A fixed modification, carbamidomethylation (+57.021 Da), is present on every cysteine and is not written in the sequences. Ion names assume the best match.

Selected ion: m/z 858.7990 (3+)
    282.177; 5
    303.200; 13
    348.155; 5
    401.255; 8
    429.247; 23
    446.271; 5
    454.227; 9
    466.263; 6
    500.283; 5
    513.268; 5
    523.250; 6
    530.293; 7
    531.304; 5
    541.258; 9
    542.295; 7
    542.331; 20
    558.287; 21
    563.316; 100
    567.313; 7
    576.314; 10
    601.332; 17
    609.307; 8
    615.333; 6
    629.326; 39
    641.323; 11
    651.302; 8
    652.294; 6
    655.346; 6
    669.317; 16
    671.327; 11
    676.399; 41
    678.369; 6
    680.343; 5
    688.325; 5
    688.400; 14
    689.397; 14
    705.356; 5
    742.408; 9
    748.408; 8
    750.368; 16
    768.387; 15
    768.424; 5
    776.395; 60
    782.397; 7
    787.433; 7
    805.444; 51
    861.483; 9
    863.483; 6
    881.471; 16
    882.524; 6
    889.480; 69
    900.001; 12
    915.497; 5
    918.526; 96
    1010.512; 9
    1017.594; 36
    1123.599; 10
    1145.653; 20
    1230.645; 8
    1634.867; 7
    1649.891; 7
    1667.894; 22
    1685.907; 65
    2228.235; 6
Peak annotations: 303.200 y_3 | 466.263 y_4 | 563.316 y_5 | 676.399 y_6 | 805.444 y_7 | 918.526 y_8 | 1017.594 y_9 | 1145.653 y_10 | 1685.907 y_15 | 900.001 y_16^2 | 348.155 b_3 | 558.287 b_5 | 629.326 b_6 | 776.395 b_7 | 889.480 b_8 | 787.433 y_7-H2O | 1667.894 y_15-H2O | 530.293 a_5 | 601.332 a_6 | 861.483 a_8 | 429.247 int(FPLA) | 454.227 int(PELN) | 541.258 int(PELNS) | 542.331 int(PLAFI) | 669.317 int(PELNSQ)
First choice: AEFPLAFIPELNSQVLELPYVGK [99%]
Modified residues: none; Theoretical neutral mass: 2573.3781 Da; Matched intensity: 71%; Backbone bonds with an ion: 13 of 22; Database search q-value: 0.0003; Source protein: Serpin B6 (LOC113059454, A0A6P6LGN3); Order not fixed by the main ion series: A1-F3, P4-L5, P9-S13, V21-K23

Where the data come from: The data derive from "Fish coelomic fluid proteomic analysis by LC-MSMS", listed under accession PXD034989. Enzyme: trypsin. Mass spectrometer: timsTOF Pro.